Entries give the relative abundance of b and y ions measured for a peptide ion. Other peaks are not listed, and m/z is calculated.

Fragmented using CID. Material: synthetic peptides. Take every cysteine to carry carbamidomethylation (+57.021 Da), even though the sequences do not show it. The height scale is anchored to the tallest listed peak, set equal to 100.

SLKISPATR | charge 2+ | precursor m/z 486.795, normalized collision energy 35
(175.119, 2%) y1 / (201.123, 3%) b2
(222.632, 1%) y4^2 / (266.148, 1%) y5^2
(276.167, 1%) y2 / (322.690, 1%) y6^2
(329.218, 13%) b3 / (347.204, 1%) y3
(386.737, 93%) y7^2 / (399.740, 1%) b8^2
(442.302, 54%) b4 / (443.279, 13%) y8^2
(444.257, 21%) y4 / (529.334, 10%) b5
(531.289, 100%) y5 / (626.387, 1%) b6
(644.373, 100%) y6 / (697.424, 1%) b7
(772.468, 17%) y7 / (798.472, 2%) b8

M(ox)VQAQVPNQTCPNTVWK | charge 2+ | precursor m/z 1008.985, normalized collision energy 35
(333.192, 3%) y2 / (375.170, 3%) b3
(432.261, 1%) y3 / (446.207, 3%) b4
(503.245, 1%) y8^2 / (533.308, 1%) y4
(567.274, 1%) y9^2 / (574.265, 5%) b5
(647.351, 1%) y5 / (673.334, 29%) b6
(744.404, 14%) y6 / (770.387, 1%) b7
(786.385, 2%) y13^2 / (821.904, 1%) y14^2
(884.429, 1%) b8 / (885.933, 6%) y15^2
(904.435, 7%) y7 / (935.467, 1%) y16^2
(1012.488, 1%) b9 / (1113.536, 3%) b10
(1133.541, 2%) y9 / (1247.584, 1%) y10
(1273.566, 8%) b11 / (1344.636, 100%) y11
(1370.619, 1%) b12 / (1443.705, 13%) y12
(1484.662, 1%) b13 / (1571.763, 4%) y13
(1585.710, 1%) b14 / (1642.801, 4%) y14
(1684.778, 5%) b15 / (1770.859, 1%) y15
(1870.857, 1%) b16

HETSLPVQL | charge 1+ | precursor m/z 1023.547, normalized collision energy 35
(359.229, 1%) y3 / (368.156, 5%) b3
(455.188, 4%) b4 / (456.282, 51%) y4
(568.273, 100%) b5 / (569.366, 14%) y5
(656.398, 3%) y6 / (665.325, 4%) b6
(757.445, 11%) y7 / (764.394, 35%) b7
(886.488, 4%) y8 / (892.452, 76%) b8

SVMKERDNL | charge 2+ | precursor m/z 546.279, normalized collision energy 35
(187.108, 7%) b2 / (246.145, 7%) y2
(259.140, 1%) y4^2 / (288.147, 1%) b5^2
(318.148, 1%) b3 / (323.661, 1%) y5^2
(361.172, 1%) y3 / (366.197, 3%) b6^2
(387.709, 12%) y6^2 / (423.711, 17%) b7^2
(446.243, 1%) b4 / (453.229, 70%) y7^2
(480.732, 100%) b8^2 / (502.763, 6%) y8^2
(517.273, 11%) y4 / (575.286, 3%) b5
(646.315, 31%) y5 / (731.387, 10%) b6
(774.410, 24%) y6 / (846.414, 23%) b7
(905.451, 26%) y7 / (960.457, 1%) b8

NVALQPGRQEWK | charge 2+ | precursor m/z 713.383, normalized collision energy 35
(214.119, 9%) b2 / (285.156, 20%) b3
(333.192, 19%) y2 / (398.240, 14%) b4
(402.212, 1%) y6^2 / (418.741, 1%) b8^2
(450.738, 2%) y7^2 / (462.235, 1%) y3
(514.767, 2%) y8^2 / (526.298, 6%) b5
(547.291, 1%) b10^2 / (571.309, 9%) y9^2
(590.293, 7%) y4 / (606.828, 26%) y10^2
(623.351, 2%) b6 / (640.331, 8%) b11^2
(656.362, 7%) y11^2 / (680.373, 28%) b7
(746.394, 1%) y5 / (803.416, 4%) y6
(836.474, 4%) b8 / (900.469, 100%) y7
(964.532, 4%) b9 / (1028.527, 18%) y8
(1093.575, 43%) b10 / (1141.611, 9%) y9
(1212.648, 9%) y10 / (1279.654, 13%) b11

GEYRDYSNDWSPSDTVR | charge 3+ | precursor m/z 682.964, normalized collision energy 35
(274.187, 2%) y2 / (289.151, 1%) y5^2
(311.135, 1%) b5^2 / (337.677, 29%) y6^2
(350.135, 1%) b3 / (375.235, 3%) y3
(381.193, 10%) y7^2 / (436.183, 1%) b7^2
(474.233, 7%) y8^2 / (490.262, 6%) y4
(493.204, 1%) b8^2 / (506.236, 2%) b4
(531.746, 1%) y9^2 / (550.718, 15%) b9^2
(577.294, 10%) y5 / (588.768, 3%) y10^2
(621.263, 9%) b5 / (632.284, 4%) y11^2
(643.757, 58%) b10^2 / (674.347, 100%) y6
(713.815, 1%) y12^2 / (735.800, 3%) b12^2
(761.379, 67%) y7 / (771.329, 1%) y13^2
(779.316, 2%) b13^2 / (784.326, 4%) b6
(836.829, 8%) b14^2 / (849.379, 1%) y14^2
(871.358, 5%) b7 / (930.911, 2%) y15^2
(947.458, 9%) y8 / (985.401, 4%) b8
(1062.485, 2%) y9 / (1100.428, 13%) b9
(1176.528, 1%) y10 / (1263.560, 1%) y11
(1286.507, 6%) b10 / (1373.539, 11%) b11

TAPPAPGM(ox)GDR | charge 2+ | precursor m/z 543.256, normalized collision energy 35
(173.092, 1%) b2 / (175.119, 1%) y1
(270.145, 1%) b3 / (276.116, 1%) y5^2
(290.146, 1%) y2 / (324.642, 1%) y6^2
(347.167, 1%) y3 / (360.161, 1%) y7^2
(367.198, 1%) b4 / (408.687, 1%) y8^2
(438.235, 1%) b5 / (457.213, 100%) y9^2
(492.732, 1%) y10^2 / (494.203, 1%) y4
(551.224, 1%) y5 / (648.277, 1%) y6
(719.314, 1%) y7 / (739.344, 1%) b8
(816.367, 2%) y8 / (911.393, 1%) b10
(913.420, 1%) y9

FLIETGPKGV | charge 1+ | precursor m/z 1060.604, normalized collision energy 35
(303.203, 2%) y3 / (374.244, 2%) b3
(400.255, 37%) y4 / (457.277, 50%) y5
(503.286, 5%) b4 / (558.325, 100%) y6
(604.334, 6%) b5 / (661.356, 13%) b6
(687.367, 48%) y7 / (758.408, 2%) b7
(800.451, 44%) y8 / (886.503, 23%) b8
(913.535, 6%) y9 / (943.525, 74%) b9

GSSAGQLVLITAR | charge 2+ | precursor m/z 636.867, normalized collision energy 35
(232.093, 1%) b3 / (246.156, 13%) y2
(303.130, 6%) b4 / (347.204, 88%) y3
(360.151, 3%) b5 / (393.266, 1%) y7^2
(457.295, 5%) y8^2 / (460.288, 80%) y4
(485.806, 1%) y9^2 / (488.210, 11%) b6
(521.324, 4%) y10^2 / (564.840, 23%) y11^2
(573.372, 100%) y5 / (601.294, 26%) b7
(608.356, 5%) y12^2 / (672.440, 79%) y6
(700.362, 40%) b8 / (785.524, 54%) y7
(813.446, 39%) b9 / (913.583, 21%) y8
(926.531, 68%) b10 / (970.604, 42%) y9
(1027.578, 16%) b11 / (1041.641, 6%) y10
(1098.615, 4%) b12 / (1128.674, 1%) y11

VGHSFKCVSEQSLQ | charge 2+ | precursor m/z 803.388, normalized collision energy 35
(260.160, 3%) y2 / (294.156, 3%) b3
(347.193, 3%) y3 / (381.188, 3%) b4
(458.229, 3%) b8^2 / (475.251, 6%) y4
(501.745, 1%) b9^2 / (528.257, 10%) b5
(539.763, 1%) y9^2 / (566.266, 2%) b10^2
(604.294, 4%) y5 / (613.298, 2%) y10^2
(630.296, 13%) b11^2 / (656.352, 12%) b6
(673.812, 25%) b12^2 / (691.326, 9%) y6
(725.343, 31%) y12^2 / (730.354, 100%) b13^2
(753.854, 4%) y13^2 / (790.394, 1%) y7
(816.382, 3%) b7 / (915.451, 37%) b8
(950.425, 5%) y8 / (1002.483, 11%) b9
(1078.520, 7%) y9 / (1131.525, 19%) b10
(1225.588, 6%) y10 / (1259.584, 20%) b11
(1312.620, 9%) y11 / (1346.616, 9%) b12
(1449.679, 1%) y12 / (1459.700, 8%) b13
(1506.701, 1%) y13

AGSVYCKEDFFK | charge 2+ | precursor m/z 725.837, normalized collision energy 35
(216.098, 3%) b3 / (294.181, 16%) y2
(315.166, 5%) b4 / (407.211, 2%) y6^2
(441.250, 51%) y3 / (478.230, 6%) b5
(487.226, 5%) y7^2 / (505.716, 2%) b9^2
(556.277, 30%) y4 / (568.758, 43%) y8^2
(579.250, 5%) b10^2 / (618.292, 40%) y9^2
(638.260, 11%) b6 / (652.784, 21%) b11^2
(661.808, 47%) y10^2 / (685.319, 33%) y5
(690.319, 32%) y11^2 / (766.355, 3%) b7
(813.414, 36%) y6 / (895.398, 17%) b8
(973.445, 72%) y7 / (1010.425, 79%) b9
(1136.508, 100%) y8 / (1157.493, 32%) b10
(1235.577, 7%) y9 / (1304.562, 34%) b11
(1322.609, 9%) y10